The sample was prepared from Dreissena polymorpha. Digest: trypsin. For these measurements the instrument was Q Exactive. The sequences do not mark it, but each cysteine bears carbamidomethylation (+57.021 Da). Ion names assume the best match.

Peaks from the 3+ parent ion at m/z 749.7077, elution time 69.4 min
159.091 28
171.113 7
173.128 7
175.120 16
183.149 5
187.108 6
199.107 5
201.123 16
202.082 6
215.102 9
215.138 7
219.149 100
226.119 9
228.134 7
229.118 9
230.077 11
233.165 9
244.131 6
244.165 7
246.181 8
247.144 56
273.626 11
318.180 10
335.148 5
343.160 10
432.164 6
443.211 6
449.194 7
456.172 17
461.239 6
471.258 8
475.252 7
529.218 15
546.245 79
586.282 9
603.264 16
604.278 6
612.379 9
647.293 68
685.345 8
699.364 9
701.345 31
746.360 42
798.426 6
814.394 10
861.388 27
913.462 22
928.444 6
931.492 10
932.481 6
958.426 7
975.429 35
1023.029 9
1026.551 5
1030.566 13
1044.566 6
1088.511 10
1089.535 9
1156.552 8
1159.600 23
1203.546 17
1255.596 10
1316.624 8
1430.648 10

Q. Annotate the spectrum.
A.
mz,ion
175.120,y1 +R
335.148,y2 +C
449.194,y3 +N
546.245,y4 +P
273.626,y4++
647.293,y5 +T
746.360,y6 +V
861.388,y7 +D
975.429,y8 +N
1088.511,y9 +I
1203.546,y10 +D
1316.624,y11 +I
247.144,b2 +FV
461.239,b4 +VD
931.492,b8
1044.566,b9 +I
1159.600,b10 +D
432.164,y3-NH3
529.218,y4-NH3
1026.551,b9-H2O
685.345,b12-NH3++
219.149,a2
171.113,internal TP-CO
173.128,internal VT-CO
187.108,internal VD-CO
199.107,internal TP
201.123,internal VT
202.082,internal ND-CO
215.102,internal VD
228.134,internal NI
229.118,internal DL
230.077,internal ND
244.131,internal DK
343.160,internal NID
443.211,internal VDLD
471.258,internal LDKN

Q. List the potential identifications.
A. FVVDLDKNIDINDVTPNCR, probability 99%